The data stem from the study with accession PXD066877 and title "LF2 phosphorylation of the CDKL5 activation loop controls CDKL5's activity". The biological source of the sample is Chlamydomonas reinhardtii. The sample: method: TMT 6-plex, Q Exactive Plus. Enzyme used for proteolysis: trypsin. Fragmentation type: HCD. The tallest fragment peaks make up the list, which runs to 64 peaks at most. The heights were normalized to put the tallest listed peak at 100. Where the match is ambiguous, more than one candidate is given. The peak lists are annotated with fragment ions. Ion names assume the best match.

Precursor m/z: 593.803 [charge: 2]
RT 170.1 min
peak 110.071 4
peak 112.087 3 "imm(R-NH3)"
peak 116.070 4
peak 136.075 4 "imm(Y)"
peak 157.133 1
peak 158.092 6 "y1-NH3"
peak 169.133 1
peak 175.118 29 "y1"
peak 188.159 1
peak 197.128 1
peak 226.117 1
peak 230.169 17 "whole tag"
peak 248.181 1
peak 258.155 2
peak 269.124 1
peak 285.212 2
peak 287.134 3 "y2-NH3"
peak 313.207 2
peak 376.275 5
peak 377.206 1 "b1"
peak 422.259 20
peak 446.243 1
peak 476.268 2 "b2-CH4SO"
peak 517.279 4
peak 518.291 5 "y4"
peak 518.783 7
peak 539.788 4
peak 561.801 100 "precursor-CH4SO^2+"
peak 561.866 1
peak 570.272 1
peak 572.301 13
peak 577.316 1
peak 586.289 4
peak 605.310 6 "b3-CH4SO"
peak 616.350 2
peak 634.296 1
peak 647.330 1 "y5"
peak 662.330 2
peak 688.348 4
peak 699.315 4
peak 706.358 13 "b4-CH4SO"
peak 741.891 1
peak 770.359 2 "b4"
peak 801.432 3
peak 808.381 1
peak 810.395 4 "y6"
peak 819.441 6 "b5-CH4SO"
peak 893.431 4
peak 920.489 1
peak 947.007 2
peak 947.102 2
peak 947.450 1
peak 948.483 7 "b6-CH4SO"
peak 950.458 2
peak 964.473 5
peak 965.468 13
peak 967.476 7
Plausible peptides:
1. [TMT6plex]-M[Oxidation]YETLER 99%
Modifications: a TMT 6/10/11-plex tag on the N-terminus and oxidation on M1; Elemental formula: C48[13C]4H84N11[15N]O17S; Bonds covered: 5 of 6; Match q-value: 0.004; Protein's organism: Chlamydomonas reinhardtii; Observed mass: 1185.591 Da; Residues the ladder does not order: L5-E6